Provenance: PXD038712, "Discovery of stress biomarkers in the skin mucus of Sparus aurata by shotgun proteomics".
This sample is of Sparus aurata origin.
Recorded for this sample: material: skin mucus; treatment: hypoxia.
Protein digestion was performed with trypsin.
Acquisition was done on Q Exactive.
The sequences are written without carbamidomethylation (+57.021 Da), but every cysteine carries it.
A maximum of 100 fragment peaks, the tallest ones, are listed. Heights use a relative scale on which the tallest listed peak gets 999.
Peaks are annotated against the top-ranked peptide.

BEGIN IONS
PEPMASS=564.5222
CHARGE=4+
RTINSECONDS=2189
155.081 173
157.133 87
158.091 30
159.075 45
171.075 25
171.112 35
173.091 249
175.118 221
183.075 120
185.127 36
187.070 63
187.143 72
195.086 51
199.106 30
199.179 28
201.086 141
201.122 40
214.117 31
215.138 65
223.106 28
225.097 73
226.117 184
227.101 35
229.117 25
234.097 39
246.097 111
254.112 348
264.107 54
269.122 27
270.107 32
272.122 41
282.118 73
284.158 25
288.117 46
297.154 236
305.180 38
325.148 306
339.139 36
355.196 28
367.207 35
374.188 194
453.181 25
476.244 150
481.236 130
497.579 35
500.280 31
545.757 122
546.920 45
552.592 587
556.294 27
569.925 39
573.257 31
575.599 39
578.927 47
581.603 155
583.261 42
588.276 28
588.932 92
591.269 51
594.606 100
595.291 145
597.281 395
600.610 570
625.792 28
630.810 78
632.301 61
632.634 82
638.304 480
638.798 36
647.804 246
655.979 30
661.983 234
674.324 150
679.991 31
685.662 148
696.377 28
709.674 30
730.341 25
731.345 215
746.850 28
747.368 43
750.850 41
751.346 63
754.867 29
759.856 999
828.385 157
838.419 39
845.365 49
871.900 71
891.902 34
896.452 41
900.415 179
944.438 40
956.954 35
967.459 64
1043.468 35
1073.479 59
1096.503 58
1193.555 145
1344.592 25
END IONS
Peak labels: y1 (175.118), y4 (476.244), y5 (591.269), y6 (747.368), y6++ (374.188), y8++ (481.236), y9++ (545.757), y10++ (595.291), y11++ (630.810), y12++ (674.324), y13++ (731.345), y14++ (759.856), y15++ (828.385), y15+++ (552.592), y16++ (871.900), y16+++ (581.603), y17++ (900.415), y17+++ (600.610), y18++ (956.954), y18+++ (638.304), y19+++ (661.983), y20+++ (685.662), b2 (201.086), b3 (272.122), b14++ (647.804), y1-NH3 (158.091), y5-H2O (573.257), y6-NH3 (730.341), y7-NH3 (845.365), y8-NH3 (944.438), y9-NH3 (1073.479), y14-H2O++ (750.850), y14-NH3++ (751.346), y17-NH3++ (891.902), b2-H2O (183.075), b3-H2O (254.112), b4-H2O (325.148), b14-H2O++ (638.798), a2 (173.091), int. AL-CO (157.133), int. SA (159.075), int. LG (171.112), int. AL (185.127), int. HG (195.086), int. VE-CO (201.122), int. AAA (214.117), int. SH (225.097), int. VE (229.117), int. GSH-H2O (264.107), int. DTA-H2O (270.107), int. GSH (282.118), int. DTA (288.117), int. GSHG (339.139)
Candidates:
  EAAALGSHGNSAVEVDRDTAER 99%
Elemental formula: C90H147N31O37 | Precursor error: +1.0 ppm | Share of listed intensity explained: 72% | Backbone bonds with an ion: 17 of 21 | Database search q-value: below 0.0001 | Taxon: Sparus aurata | Measured neutral mass: 2254.060 Da | Residues whose order the peaks leave open: E1-A2, V15-D16, T19-E21